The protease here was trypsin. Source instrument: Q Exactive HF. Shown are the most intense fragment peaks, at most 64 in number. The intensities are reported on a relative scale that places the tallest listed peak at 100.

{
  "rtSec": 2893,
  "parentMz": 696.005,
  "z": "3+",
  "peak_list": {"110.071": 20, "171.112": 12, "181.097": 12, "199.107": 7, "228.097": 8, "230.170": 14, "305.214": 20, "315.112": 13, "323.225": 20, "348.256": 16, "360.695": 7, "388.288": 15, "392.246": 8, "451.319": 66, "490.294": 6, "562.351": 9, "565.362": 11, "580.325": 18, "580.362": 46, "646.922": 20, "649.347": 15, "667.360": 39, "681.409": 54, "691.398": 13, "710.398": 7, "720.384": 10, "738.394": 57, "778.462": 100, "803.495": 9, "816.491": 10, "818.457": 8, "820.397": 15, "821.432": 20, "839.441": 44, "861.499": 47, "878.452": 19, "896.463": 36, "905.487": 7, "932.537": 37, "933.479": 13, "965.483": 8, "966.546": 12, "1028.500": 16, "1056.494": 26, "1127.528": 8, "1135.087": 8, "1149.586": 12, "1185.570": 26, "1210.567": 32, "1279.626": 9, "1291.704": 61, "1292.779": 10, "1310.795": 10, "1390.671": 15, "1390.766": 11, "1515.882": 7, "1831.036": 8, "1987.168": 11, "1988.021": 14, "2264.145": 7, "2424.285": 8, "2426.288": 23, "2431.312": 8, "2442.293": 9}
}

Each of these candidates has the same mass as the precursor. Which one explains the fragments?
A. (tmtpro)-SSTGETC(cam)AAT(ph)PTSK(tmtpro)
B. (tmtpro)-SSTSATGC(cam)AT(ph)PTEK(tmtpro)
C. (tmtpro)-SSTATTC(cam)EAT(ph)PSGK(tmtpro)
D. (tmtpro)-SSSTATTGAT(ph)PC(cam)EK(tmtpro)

B
How many b and y ions match? 3 for A, 12 for B, 3 for C and 6 for D.

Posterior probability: 99%
Peak assignments: 171.112 -> internal-PT-CO, 181.097 -> internal-PT-H2O, 199.107 -> internal-PT, 305.214 -> whole tag, 392.246 -> b1, 451.319 -> y1, 562.351 -> y2-H2O, 580.325 -> b3, 580.362 -> y2, 649.347 -> b4-H2O, 667.360 -> b4, 681.409 -> y3, 710.398 -> a5, 720.384 -> b5-H2O, 738.394 -> b5, 778.462 -> y4, 821.432 -> b6-H2O, 839.441 -> b6, 861.499 -> y5-H3PO4, 878.452 -> b7-H2O, 896.463 -> b7, 932.537 -> y6-H3PO4, 1028.500 -> a8, 1056.494 -> b8, 1127.528 -> b9, 1149.586 -> y8-H3PO4, 1210.567 -> b10-H3PO4